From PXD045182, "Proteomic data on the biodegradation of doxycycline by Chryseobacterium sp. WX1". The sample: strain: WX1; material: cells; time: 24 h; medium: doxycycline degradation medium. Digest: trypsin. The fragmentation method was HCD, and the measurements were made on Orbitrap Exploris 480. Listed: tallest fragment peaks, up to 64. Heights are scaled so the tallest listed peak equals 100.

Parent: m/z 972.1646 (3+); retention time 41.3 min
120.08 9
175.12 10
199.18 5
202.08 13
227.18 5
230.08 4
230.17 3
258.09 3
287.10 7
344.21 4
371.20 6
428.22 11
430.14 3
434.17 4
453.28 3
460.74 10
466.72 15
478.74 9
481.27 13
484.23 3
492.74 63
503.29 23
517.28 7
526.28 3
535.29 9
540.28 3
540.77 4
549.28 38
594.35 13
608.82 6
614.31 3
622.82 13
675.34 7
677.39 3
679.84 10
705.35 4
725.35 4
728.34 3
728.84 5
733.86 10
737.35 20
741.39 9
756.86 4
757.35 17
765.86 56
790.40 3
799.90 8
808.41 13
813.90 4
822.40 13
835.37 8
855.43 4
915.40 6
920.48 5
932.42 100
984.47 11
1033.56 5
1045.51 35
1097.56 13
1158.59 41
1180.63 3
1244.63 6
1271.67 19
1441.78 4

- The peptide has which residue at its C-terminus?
  R, arginine.

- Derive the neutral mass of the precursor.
  The expression (m/z − 1.00728) × 3 evaluates to 2913.472 Da.

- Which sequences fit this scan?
  [TMT6plex]-NHLM[Oxidation]NELFNDGLIILPC[Carbamidomethyl]GDQSLR - near certain

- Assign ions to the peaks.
  932.42 is y8; 492.74 is b6^2; 765.86 is b11^2; 1158.59 is y10; 549.28 is b7^2; 1045.51 is y9; 503.29 is y4; 737.35 is b10^2; 1271.67 is y11; 757.35 is b11-17^2; 466.72 is y8^2; 594.35 is b3; 622.82 is b8^2; 822.40 is b12^2; 481.27 is b2; 1097.56 is b7; 428.22 is b5^2; 984.47 is b6; 679.84 is b9^2; 175.12 is y1; 741.39 is b4; 120.08 is imm. F; 835.37 is y7; 675.34 is y6; 287.10 is int(NDG); 371.20 is b4^2; 915.40 is y8-17; 1244.63 is b8; 227.18 is int(LI); 728.84 is b10-17^2; 920.48 is b6-64; 1033.56 is b7-64; 199.18 is int(LI-28); 756.86 is b11-18^2; 1441.78 is y13; 230.08 is int(ND); 434.17 is int(FNDG); 344.21 is b1; 540.77 is b7-17^2; 855.43 is b5; 813.90 is b12-17^2; 430.14 is int(PC[Carbamidomethyl]GD); 540.28 is b7-18^2; 677.39 is b4-64; 728.34 is b10-18^2; 1180.63 is b8-64; 258.09 is int(PC[Carbamidomethyl]); 453.28 is a2; 484.23 is b6-17^2; 230.17 is whole tag

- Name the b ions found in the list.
  b1, b2, b3, b4, b5, b6, b7, b8, b9, b10, b11 and b12.

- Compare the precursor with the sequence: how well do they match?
  Against the calculated m/z of 972.1633, the error is +1.4 ppm.

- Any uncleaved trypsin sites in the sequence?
  No site was missed.